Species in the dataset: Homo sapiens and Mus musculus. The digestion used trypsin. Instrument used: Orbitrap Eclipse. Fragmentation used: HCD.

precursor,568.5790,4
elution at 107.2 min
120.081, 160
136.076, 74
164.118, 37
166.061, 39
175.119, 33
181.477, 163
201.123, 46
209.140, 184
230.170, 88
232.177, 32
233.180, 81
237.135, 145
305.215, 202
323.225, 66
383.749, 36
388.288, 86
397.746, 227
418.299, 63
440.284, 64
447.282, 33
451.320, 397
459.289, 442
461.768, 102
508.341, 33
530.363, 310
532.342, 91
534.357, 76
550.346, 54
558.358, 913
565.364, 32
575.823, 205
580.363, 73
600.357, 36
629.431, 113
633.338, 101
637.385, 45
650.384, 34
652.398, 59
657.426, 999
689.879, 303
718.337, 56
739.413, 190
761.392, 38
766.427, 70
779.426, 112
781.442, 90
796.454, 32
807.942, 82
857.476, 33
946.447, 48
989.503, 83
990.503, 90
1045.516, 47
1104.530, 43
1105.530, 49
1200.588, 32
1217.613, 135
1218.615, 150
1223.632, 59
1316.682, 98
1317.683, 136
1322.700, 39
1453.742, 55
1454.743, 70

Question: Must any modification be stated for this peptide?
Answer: Modified: yes (a TMTpro tag on the N-terminus and a TMTpro tag on K15).

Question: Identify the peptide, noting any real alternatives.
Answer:
* [+304.2071]-PGVVHVIDIDRGEEK[+304.2071] 99%

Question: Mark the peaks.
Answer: 451.320 = y1, 580.363 = y2, 766.427 = y4, 461.768 = y5^2, 575.823 = y7^2, 633.338 = y8^2, 689.879 = y9^2, 739.413 = y10^2, 807.942 = y11^2, 857.476 = y12^2, 459.289 = b2, 558.358 = b3, 657.426 = b4, 397.746 = b5^2, 447.282 = b6^2, 530.363 = a3, 629.431 = a4, 209.140 = int(VH-28), 237.135 = int(VH), 305.215 = intact tag

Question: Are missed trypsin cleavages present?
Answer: 1: after R11.

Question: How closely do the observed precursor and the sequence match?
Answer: A theoretical m/z of 568.5793 puts the error at -0.5 ppm.

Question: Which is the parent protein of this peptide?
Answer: Aquaporin-4 (Aqp4, P55088, Mus musculus), residues 296 to 310.

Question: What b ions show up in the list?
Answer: b2, b3, b4, b5 and b6.